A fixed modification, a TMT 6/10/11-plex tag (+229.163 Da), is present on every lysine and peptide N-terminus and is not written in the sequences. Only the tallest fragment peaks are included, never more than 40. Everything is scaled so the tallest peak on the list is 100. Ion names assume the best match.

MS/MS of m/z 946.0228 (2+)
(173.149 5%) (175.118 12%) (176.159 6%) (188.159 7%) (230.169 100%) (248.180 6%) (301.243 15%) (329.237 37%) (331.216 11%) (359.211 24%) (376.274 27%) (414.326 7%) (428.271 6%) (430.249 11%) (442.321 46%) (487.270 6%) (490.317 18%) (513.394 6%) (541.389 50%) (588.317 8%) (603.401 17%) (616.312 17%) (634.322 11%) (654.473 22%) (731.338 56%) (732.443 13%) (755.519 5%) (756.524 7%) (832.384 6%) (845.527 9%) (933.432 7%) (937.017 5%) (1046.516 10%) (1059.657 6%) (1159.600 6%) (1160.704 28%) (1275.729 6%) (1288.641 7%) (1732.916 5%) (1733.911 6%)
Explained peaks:
376.274 y1 +K
490.317 y2 +N
603.401 y3 +L
732.443 y4 +E
845.527 y5 +I
1059.657 y7 +TL
1160.704 y8 +T
1275.729 y9 +D
359.211 b1 +E
430.249 b2 +A
487.270 b3 +G
616.312 b4 +E
731.338 b5 +D
832.384 b6 +T
933.432 b7 +T
1046.516 b8 +L
1159.600 b9 +I
1288.641 b10 +E
331.216 a1
588.317 a4
937.017 parent-H2O²⁺
230.169 intact tag
Possible peptides:
- EAGEDTTLIELNK [0.99]
PTMs: only the fixed ones
Molecular formula: C76[13C]8H141N17[15N]2O29
Error: -2.2 ppm
Explained intensity: 60%
Bond coverage: 12 of 12
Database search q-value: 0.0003
Taxon: Drosophila melanogaster
Stretches of unproven order: none

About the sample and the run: The sample derives from Drosophila melanogaster. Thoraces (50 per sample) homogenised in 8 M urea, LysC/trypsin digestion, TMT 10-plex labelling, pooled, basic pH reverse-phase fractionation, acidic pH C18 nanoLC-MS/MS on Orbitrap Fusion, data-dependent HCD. Conditions of this sample: run type: fraction series; strain: w1118; material: thorax (skeletal muscle), male; mixed conditions: age 1 week and 8 weeks; fraction: 4. Cleavage enzyme: trypsin. Tandem mass spectra were obtained on Orbitrap Fusion by means of HCD fragmentation.